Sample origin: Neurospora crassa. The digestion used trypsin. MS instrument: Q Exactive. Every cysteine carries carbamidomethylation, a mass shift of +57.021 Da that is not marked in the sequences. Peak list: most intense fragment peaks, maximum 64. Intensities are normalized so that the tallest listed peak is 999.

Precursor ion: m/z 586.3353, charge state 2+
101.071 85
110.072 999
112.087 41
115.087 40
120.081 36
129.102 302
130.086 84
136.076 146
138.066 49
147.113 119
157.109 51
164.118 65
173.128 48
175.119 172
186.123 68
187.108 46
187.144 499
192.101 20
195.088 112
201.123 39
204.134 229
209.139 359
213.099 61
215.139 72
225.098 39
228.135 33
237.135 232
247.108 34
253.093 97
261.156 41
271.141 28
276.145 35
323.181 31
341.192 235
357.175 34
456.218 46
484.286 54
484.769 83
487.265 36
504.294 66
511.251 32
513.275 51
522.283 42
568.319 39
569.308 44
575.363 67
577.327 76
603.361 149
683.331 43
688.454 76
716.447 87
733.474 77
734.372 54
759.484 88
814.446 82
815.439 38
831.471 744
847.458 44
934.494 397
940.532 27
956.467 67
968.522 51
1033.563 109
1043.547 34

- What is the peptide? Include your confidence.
  RYAIVIDHGK (confidence 0.99)

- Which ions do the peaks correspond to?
  Imm-H 110.072, Imm-R-NH3 112.087, y1-H2O+ 129.102, y1-NH3+ 130.086, Imm-Y 136.076, y1+ 147.113, y2-H2O+ 186.123, y2-NH3+ 187.108, int HG 195.088, y2+ 204.134, int DH-CO 225.098, int DH 253.093, y5-H2O++ 276.145, y3-H2O+ 323.181, y3+ 341.192, y4+ 456.218, b8++ 484.769, b4-NH3+ 487.265, b4+ 504.294, b9++ 513.275, y5+ 569.308, a5+ 575.363, p-H2O++ 577.327, b5+ 603.361, a6+ 688.454, b6+ 716.447, b7-NH3+ 814.446, b7+ 831.471, a8+ 940.532, b8+ 968.522

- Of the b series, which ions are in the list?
  b4, b5, b6, b7, b8 and b9.